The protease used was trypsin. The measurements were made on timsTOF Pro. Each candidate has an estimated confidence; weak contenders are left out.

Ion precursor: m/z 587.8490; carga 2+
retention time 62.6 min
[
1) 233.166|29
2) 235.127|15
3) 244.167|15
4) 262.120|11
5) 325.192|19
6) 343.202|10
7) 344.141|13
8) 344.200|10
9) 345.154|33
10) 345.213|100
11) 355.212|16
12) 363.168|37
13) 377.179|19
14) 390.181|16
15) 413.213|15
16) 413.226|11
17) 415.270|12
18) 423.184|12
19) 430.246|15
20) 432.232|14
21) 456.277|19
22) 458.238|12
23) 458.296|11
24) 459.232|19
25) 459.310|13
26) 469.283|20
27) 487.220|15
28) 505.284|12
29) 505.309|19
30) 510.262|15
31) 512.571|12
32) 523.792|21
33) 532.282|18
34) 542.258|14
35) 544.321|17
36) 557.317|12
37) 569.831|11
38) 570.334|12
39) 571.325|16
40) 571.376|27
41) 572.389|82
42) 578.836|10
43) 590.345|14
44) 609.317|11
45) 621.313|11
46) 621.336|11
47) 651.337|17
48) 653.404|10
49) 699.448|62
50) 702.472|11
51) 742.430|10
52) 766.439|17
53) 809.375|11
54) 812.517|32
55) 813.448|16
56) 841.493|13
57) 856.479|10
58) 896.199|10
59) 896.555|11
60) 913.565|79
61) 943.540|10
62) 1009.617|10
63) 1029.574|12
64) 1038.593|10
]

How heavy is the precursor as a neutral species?
1173.683 Da, obtained as 2 × (m/z − 1.00728).

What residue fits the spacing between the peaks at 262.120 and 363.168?
The separation is 101.048, consistent with threonine (T) at residue mass 101.048.

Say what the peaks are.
{"244.167": "y2 +PK", "345.213": "y3 +T", "458.296": "y4 +I", "571.376": "y5 +I", "699.448": "y6 +Q", "812.517": "y7 +I", "913.565": "y8 +T", "262.120": "b2 +FN", "363.168": "b3 +T", "896.555": "y8-NH3", "1009.617": "y9-H2O", "505.309": "y9-H2O^2", "345.154": "b3-H2O", "458.238": "b4-H2O", "459.232": "b4-NH3", "813.448": "b7-NH3", "578.836": "prec-H2O^2", "456.277": "TIQI internal"}

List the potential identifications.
{"FNTIQIITPK": 0.99}

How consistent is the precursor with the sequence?
Calc. m/z 587.8452, error +6.5 ppm.

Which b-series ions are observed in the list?
b2 and b3.

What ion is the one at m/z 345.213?
The peak at m/z 345.213 comes from y3, that is, the last 3 residues (TPK), charge 1+.

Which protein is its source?
LysM domain-containing protein (SAMN05444388_103230, A0A1M5KVG6), residues 170 to 179.